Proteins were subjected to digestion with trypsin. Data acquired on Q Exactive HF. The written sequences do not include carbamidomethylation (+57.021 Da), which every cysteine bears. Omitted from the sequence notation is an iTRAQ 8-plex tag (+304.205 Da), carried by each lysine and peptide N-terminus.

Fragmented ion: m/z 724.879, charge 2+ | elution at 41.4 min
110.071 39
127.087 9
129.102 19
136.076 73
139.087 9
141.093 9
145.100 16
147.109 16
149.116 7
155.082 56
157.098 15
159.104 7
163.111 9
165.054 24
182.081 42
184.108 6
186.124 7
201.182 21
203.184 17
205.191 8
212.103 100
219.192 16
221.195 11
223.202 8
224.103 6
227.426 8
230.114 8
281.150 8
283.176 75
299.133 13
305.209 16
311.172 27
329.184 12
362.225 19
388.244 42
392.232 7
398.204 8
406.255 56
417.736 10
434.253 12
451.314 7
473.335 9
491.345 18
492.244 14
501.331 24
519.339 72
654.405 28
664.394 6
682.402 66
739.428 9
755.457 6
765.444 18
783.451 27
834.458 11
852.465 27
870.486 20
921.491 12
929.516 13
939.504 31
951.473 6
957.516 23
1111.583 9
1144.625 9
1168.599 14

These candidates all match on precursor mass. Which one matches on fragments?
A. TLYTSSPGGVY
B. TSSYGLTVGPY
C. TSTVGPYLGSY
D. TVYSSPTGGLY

A, which is TLYTSSPGGVY.

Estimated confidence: very high, 99%
Identified fragments:
- 127.087: internal PG-CO
- 129.102: internal GV-CO
- 136.076: imm. Y
- 155.082: internal PG
- 157.098: internal GV
- 182.081: y1
- 212.103: internal PGG
- 281.150: y2
- 299.133: internal SPGG
- 305.209: cleaved tag
- 311.172: internal PGGV
- 406.255: b1
- 491.345: a2
- 492.244: y5
- 501.331: b2-H2O
- 519.339: b2
- 654.405: a3
- 664.394: b3-H2O
- 682.402: b3
- 755.457: a4
- 765.444: b4-H2O
- 783.451: b4
- 852.465: b5-H2O
- 870.486: b5
- 929.516: a6
- 939.504: b6-H2O
- 957.516: b6
- 1111.583: b8
- 1168.599: b9